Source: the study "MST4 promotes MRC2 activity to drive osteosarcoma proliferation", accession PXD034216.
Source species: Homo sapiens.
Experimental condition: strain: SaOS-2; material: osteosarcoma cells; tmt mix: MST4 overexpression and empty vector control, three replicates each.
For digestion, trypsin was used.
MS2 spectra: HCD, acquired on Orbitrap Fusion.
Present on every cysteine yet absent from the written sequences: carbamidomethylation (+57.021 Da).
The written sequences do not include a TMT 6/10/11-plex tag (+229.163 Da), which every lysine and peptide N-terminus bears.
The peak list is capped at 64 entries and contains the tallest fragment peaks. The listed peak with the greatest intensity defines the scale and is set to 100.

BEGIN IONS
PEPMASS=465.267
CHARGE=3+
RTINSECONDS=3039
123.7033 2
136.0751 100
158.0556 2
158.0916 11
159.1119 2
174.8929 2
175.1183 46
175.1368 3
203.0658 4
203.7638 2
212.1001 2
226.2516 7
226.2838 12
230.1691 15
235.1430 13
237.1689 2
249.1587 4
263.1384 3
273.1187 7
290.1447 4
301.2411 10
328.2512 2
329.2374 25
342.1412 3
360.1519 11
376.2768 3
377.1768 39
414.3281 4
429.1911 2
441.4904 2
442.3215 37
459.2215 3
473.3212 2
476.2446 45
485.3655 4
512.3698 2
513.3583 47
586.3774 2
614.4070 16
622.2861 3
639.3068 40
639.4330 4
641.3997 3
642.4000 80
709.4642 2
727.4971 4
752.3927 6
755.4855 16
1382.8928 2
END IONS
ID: VLAELYVSDR (high, 99%)
PTMs: only the fixed ones; Calculated monoisotopic mass: 1392.7816 Da; Intensity explained: 89%; Bond coverage: 9 of 9; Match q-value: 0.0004; Residues whose order the peaks leave open: none
Peak labels: 175.1183 y1; 290.1447 y2; 377.1768 y3; 476.2446 y4; 639.3068 y5; 752.3927 y6; 329.2374 b1; 442.3215 b2; 513.3583 b3; 642.4000 b4; 755.4855 b5; 158.0916 y1-NH3; 273.1187 y2-NH3; 360.1519 y3-NH3; 459.2215 y4-NH3; 622.2861 y5-NH3; 301.2411 a1; 414.3281 a2; 485.3655 a3; 614.4070 a4; 203.0658 int(SD); 235.1430 int(YV-CO); 263.1384 int(YV); 136.0751 imm Y; 230.1691 tag ion